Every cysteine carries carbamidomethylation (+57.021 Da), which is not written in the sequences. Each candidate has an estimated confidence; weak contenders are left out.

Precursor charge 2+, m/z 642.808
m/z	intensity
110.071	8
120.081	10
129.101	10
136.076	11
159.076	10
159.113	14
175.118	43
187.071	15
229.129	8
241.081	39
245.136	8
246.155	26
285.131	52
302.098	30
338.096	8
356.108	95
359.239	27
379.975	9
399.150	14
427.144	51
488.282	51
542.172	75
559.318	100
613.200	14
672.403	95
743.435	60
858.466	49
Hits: {"[Gln->pyro-Glu]-QEDADALAEIAR": "secure"}
Elemental formula: C53H85N15O22; Explained intensity: 85%; Bonds covered: 10 of 11; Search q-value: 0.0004; Order not fixed by the main ion series: Q1-E2
Fragment matches: 559.32 [y5], 356.11 [b3], 672.40 [y6], 542.17 [b5], 743.44 [y7], 427.14 [b4], 488.28 [y4], 858.47 [y8], 175.12 [y1], 241.08 [b2], 302.10 [internal DAD], 359.24 [y3], 246.16 [y2], 187.07 [internal DA], 399.15 [a4], 159.08 [internal DA-CO], 229.13 [y2-NH3], 338.10 [b3-H2O]

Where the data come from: Sample conditions: organism: Mycobacterium smegmatis; material: cell lysate immunoprecipitate; treatment: anti-FLAG pull-down; time: 12 h growth. The digestion used trypsin. Fragmentation by HCD; spectra measured on orbitrap.